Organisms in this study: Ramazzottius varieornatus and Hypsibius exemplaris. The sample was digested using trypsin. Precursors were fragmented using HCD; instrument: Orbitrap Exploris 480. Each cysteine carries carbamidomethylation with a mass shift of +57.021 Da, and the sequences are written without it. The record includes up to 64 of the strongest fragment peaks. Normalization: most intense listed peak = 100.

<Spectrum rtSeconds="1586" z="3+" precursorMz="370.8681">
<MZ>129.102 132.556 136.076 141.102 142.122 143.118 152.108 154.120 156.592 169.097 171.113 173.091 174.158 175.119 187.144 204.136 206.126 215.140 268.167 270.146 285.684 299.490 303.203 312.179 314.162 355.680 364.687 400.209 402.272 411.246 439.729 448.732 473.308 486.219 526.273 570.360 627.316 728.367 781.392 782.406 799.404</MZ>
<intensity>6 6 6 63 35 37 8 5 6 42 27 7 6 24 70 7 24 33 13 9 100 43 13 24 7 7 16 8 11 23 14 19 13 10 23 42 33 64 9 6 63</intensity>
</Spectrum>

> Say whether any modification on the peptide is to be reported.
The answer is no.

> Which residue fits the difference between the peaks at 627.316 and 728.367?
Gap of 101.051 observed, consistent with residue mass 101.048 for threonine (T).

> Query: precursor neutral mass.
The expression (m/z − 1.00728) × 3 evaluates to 1109.582 Da.

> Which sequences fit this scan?
* ITPATTDVHR (prob. 99%)

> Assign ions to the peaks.
141.10 is int(PA-CO) | 156.59 is y2²⁺ | 169.10 is int(PA) | 173.09 is int(AT) | 175.12 is y1 | 187.14 is a2 | 206.13 is y3²⁺ | 215.14 is b2 | 270.15 is int(TPA) | 299.49 is y8³⁺ | 312.18 is y2 | 314.16 is y5²⁺ | 355.68 is y6-H2O²⁺ | 364.69 is y6²⁺ | 400.21 is y7²⁺ | 411.25 is y3 | 439.73 is y8-H2O²⁺ | 448.73 is y8²⁺ | 486.22 is int(PATTD) | 526.27 is y4 | 627.32 is y5 | 728.37 is y6 | 781.39 is y7-H2O | 799.40 is b8